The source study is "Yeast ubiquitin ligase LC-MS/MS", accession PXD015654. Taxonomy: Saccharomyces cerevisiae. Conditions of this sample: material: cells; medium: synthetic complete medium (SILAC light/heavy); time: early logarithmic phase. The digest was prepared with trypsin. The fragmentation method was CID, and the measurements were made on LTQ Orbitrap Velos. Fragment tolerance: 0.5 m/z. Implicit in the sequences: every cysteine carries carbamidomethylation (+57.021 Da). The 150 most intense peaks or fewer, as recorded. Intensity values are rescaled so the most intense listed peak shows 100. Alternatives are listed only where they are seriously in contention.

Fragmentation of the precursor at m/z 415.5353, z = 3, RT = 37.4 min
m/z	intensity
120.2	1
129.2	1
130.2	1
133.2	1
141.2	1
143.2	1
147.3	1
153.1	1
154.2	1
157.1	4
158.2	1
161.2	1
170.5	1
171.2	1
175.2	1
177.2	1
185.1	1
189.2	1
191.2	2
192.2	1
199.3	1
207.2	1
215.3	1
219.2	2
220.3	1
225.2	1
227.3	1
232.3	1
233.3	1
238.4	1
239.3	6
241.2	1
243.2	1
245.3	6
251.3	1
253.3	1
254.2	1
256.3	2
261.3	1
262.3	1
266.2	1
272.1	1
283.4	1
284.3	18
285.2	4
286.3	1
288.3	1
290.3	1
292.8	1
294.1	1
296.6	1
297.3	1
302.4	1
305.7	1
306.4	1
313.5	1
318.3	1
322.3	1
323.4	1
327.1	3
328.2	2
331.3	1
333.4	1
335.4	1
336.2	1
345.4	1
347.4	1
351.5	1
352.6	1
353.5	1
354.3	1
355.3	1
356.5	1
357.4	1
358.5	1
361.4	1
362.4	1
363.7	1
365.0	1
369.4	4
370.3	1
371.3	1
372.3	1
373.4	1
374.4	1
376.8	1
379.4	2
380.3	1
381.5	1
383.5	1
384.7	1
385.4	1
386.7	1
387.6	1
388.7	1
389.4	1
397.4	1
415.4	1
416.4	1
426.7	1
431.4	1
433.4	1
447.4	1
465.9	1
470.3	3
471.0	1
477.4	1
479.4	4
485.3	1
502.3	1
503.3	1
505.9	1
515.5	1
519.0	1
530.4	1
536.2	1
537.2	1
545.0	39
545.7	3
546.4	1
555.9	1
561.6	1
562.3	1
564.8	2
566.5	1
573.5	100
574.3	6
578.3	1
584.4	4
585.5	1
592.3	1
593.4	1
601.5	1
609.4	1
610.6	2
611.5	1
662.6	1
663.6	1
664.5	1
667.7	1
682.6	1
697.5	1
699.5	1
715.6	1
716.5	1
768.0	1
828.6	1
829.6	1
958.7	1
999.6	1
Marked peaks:
157.1: b2
239.3: y5+++
470.3: y7-H2O++
479.4: y7++
545.0: y8++
573.5: y9++
584.4: y4
585.5: y4 M+1
Peptide call: VGMELMHNWK (0.99)
Molecular formula: C55H85N15O14S2
Precursor error: -0.1 ppm
Intensity explained: 56%
Cleavages seen: 5 of 9
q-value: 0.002
From protein: Pleckstrin homology domain protein OPY1 (OPY1, P38271)
Protein positions: 133-142
Organism: Saccharomyces cerevisiae
Precursor neutral mass: 1243.584 Da
Order not fixed by the main ion series: E4-L5, H7-K10